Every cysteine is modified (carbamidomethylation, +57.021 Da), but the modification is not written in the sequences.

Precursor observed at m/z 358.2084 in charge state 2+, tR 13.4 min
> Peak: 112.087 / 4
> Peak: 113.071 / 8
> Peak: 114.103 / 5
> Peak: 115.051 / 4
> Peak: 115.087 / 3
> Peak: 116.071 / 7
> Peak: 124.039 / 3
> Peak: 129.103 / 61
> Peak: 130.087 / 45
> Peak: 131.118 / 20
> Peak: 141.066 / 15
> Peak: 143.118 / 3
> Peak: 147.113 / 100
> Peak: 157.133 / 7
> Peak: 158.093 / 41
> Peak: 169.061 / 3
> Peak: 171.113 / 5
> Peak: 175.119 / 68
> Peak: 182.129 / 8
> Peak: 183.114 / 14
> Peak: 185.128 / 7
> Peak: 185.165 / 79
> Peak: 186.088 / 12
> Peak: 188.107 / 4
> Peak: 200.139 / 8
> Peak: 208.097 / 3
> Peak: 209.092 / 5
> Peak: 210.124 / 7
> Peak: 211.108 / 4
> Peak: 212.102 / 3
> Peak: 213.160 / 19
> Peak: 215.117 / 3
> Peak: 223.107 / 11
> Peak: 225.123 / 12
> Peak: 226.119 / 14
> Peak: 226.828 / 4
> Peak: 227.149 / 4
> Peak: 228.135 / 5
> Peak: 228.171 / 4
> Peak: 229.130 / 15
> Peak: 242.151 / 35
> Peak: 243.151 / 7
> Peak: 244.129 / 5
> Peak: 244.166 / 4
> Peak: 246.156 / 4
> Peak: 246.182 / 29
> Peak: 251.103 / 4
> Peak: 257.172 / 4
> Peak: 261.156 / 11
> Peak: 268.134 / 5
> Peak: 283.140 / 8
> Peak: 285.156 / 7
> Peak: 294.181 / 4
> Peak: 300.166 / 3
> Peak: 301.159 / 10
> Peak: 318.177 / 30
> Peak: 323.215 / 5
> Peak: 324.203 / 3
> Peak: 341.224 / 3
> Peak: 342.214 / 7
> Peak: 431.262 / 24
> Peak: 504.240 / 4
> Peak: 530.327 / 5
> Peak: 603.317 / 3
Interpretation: NAVIGNK
Chance of being right: 98%
Modifications: none; Elemental formula: C30H54N10O10; Theoretical neutral mass: 714.4024 Da; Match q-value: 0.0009; Protein's organism: Drosophila melanogaster; Neutral mass: 714.402 Da
Assigned peaks:
129.10 y1-H2O
130.09 y1-NH3
147.11 y1
158.09 a2
169.06 b2-NH3
186.09 b2
244.13 y2-NH3
261.16 y2
285.16 b3
300.17 y3-H2O
318.18 y3
431.26 y4
530.33 y5

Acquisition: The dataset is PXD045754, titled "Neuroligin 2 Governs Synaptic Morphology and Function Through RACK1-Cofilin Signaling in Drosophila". Sample organism: Drosophila melanogaster. The sample: extract: affinity pull-down. Digestion: trypsin. These are HCD spectra acquired on Q Exactive.